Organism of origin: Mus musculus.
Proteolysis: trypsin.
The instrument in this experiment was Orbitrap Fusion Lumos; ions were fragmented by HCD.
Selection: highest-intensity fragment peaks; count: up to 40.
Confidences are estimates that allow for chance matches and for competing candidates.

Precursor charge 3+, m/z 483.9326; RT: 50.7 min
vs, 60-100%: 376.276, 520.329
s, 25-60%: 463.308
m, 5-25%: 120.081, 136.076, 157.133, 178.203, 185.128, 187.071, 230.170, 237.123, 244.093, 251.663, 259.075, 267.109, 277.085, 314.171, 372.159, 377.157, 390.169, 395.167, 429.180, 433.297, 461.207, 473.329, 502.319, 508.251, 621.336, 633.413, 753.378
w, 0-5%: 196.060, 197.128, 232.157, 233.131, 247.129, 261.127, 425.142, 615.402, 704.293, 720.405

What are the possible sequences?
1. AIEM[+15.9949]LGGELGSK[+229.1629]	99%

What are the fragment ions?
y1 (376.276), y2 (463.308), y2++ (232.157), y3 (520.329), y4 (633.413), b2 (185.128), b3 (314.171), b4 (461.207), y3-H2O (502.319), y3-H2O++ (251.663), y4-H2O (615.402), b8-CH4SO (753.378), a2 (157.133), GE internal (187.071), M[+15.9949]L-CO internal (233.131), GGE internal (244.093), EM[+15.9949]-H2O internal (259.075), M[+15.9949]L internal (261.127), EM[+15.9949] internal (277.085), IEM[+15.9949]-H2O internal (372.159), IEM[+15.9949] internal (390.169), tag ion (230.170)